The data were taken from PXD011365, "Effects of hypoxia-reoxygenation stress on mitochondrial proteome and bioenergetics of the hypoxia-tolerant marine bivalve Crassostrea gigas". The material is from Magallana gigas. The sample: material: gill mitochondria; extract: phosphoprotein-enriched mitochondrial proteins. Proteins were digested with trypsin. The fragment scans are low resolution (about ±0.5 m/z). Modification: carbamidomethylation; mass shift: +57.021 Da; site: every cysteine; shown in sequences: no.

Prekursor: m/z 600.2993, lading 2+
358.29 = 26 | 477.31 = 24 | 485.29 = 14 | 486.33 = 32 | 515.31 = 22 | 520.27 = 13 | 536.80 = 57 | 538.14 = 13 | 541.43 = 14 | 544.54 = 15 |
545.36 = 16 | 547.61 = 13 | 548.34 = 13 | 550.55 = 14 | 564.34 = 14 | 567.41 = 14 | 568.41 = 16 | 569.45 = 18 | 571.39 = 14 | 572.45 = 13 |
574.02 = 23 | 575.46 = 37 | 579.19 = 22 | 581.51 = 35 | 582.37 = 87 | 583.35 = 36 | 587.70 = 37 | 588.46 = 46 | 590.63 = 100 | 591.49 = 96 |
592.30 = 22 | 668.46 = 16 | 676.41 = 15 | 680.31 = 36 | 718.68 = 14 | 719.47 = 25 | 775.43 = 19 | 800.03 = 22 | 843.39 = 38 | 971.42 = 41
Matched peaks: y6+ = 680.31, y7+ = 843.39, y8+ = 971.42, y8++ = 486.33, b4+ = 520.27, y4-NH3+ or y8-H2O++ = 477.31
Interpretation: VEQYGEIYAK (90%)
PTMs: none
Molecular formula: C55H82N12O18
Theoretical neutral mass: 1198.5870 Da
Share of listed intensity explained: 16%
Bonds covered: 3 of 9
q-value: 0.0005
Precursor neutral mass: 1198.584 Da
Stretches of unproven order: V1-E2, G5-K10